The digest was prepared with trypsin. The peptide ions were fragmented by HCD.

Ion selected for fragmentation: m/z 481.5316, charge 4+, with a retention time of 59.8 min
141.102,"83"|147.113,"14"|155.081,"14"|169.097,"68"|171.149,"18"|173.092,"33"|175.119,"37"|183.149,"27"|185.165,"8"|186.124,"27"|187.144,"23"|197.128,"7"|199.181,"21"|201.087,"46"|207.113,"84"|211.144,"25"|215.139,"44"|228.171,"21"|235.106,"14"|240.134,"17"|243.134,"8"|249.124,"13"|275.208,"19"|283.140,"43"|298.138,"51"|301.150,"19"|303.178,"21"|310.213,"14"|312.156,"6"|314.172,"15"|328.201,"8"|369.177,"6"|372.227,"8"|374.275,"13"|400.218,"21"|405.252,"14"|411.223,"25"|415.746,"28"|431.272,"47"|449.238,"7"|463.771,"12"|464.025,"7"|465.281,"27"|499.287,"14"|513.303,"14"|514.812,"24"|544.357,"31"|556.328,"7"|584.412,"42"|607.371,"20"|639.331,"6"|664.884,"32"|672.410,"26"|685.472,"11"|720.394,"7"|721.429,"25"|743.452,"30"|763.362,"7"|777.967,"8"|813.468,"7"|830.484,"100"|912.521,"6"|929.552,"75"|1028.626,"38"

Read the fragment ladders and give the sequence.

With a charge of 4+, the precursor at m/z 481.5316 amounts to 1922.097 Da as a neutral molecule.

y fragments, read from the C-terminus, starting with one water and one proton (19.018):
y1 175.119: +156.101 = R
y2 303.178: +128.059 = Q
y3 431.272: +128.094 = K
y4 544.357: +113.085 = L/I
y5 672.410: +128.053 = Q
y6 743.452: +71.042 = A
y7 830.484: +87.032 = S
y8 929.552: +99.068 = V
y9 1028.626: +99.074 = V
Delta mass, final y ion to intact peptide (MH+): 894.48 = unidentified residues

b series | from N-terminus | start H+ (1.007):
b2 169.097: +168.090 = a gap, perhaps A + P
b3 240.134: +71.037 = A
b4 369.177: +129.043 = E

The complement of y 1028.626 lies 526.31 from b 369.177: unidentified residues

These steps get as far as [168.090 Da]AE[526.31 Da]VVSAQLKQR, leaving the gaps open. L = Leu or Ile.

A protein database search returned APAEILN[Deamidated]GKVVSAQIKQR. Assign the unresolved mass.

168.090 Da is AP, whose residues add up to 168.090.
526.31 Da is ILN[Deamidated]GK, whose residues add up to 526.311.
Peptide mass: 1922.095 Da (calculated).

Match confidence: 99%
Matched peaks: 830.484 -> y7; 141.102 -> a2; 929.552 -> y8; 169.097 -> b2; 298.138 -> internal PAE; 431.272 -> y3; 201.087 -> internal AE; 215.139 -> internal EI-CO; 1028.626 -> y9; 175.119 -> y1; 173.092 -> internal AE-CO; 664.884 -> y12²⁺; 544.357 -> y4; 743.452 -> y6; 415.746 -> y7²⁺; 465.281 -> y8²⁺; 186.124 -> internal GK; 672.410 -> y5; 411.223 -> internal PAEI; 721.429 -> y13²⁺; 514.812 -> y9²⁺; 228.171 -> internal KV; 303.178 -> y2; 400.218 -> internal N[Deamidated]GKV; 607.371 -> y11²⁺; 301.150 -> internal N[Deamidated]GK; 240.134 -> b3; 314.172 -> internal AEI; 405.252 -> y11³⁺; 463.771 -> y17⁴⁺; 777.967 -> y14²⁺; 328.201 -> y5-NH3²⁺; 372.227 -> y6²⁺; 243.134 -> internal EI; 464.025 -> y17⁴⁺ iso1; 912.521 -> y8-NH3; 639.331 -> internal PAEILN[Deamidated]; 369.177 -> b4